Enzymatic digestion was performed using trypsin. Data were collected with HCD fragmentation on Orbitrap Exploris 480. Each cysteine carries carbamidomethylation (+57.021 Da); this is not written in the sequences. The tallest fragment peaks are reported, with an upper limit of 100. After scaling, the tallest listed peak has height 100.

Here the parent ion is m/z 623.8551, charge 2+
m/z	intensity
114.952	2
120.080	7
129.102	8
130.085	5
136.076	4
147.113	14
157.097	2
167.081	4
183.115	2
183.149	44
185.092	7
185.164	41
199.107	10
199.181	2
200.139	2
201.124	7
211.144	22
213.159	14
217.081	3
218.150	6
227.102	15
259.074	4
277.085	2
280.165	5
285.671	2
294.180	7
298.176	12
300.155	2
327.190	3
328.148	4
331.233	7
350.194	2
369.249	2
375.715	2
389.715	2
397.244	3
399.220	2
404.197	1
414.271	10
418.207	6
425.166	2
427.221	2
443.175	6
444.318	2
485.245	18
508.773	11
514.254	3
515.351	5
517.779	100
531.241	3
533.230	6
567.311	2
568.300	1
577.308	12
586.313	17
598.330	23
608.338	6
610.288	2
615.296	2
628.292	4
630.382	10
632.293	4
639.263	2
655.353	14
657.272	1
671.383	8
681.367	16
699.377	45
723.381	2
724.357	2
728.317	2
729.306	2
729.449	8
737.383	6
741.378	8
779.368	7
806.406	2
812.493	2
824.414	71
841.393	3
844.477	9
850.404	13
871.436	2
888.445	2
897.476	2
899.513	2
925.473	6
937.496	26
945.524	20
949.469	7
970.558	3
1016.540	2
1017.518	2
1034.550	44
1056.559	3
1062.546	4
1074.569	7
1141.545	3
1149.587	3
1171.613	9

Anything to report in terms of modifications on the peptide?
No, none to report.

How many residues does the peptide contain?
The peptide is 11 residues long.

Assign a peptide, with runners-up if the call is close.
  LVPLSESNIFK [very strong]

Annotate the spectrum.
m/z 120.08: F immonium
m/z 129.10: y1-H2O
m/z 130.09: y1-NH3
m/z 147.11: y1
m/z 185.16: a2
m/z 213.16: b2
m/z 280.17: int. PLS-H2O
m/z 294.18: y2
m/z 298.18: int. PLS
m/z 397.24: int. VPLS
m/z 404.20: y7-NH3^2
m/z 427.22: int. PLSE
m/z 508.77: y9-H2O^2
m/z 514.25: int. PLSES
m/z 517.78: y9^2
m/z 567.31: y10^2
m/z 608.34: y5
m/z 628.29: int. PLSESN
m/z 737.38: y6
m/z 806.41: y7-H2O
m/z 824.41: y7
m/z 937.50: y8
m/z 1016.54: y9-H2O
m/z 1017.52: y9-NH3
m/z 1034.55: y9
Another precursor seems to contribute: NRVDLTPETDVDAILAK [z=3] - y2 218.15, y3 331.23, y4 444.32, b4 485.25, y5 515.35, b5 598.33, y6 630.38, b6 699.38, y7 729.45, y8 844.48, b8 925.47, y9 945.52, y10 1074.57, b10 1141.55, y11 1171.61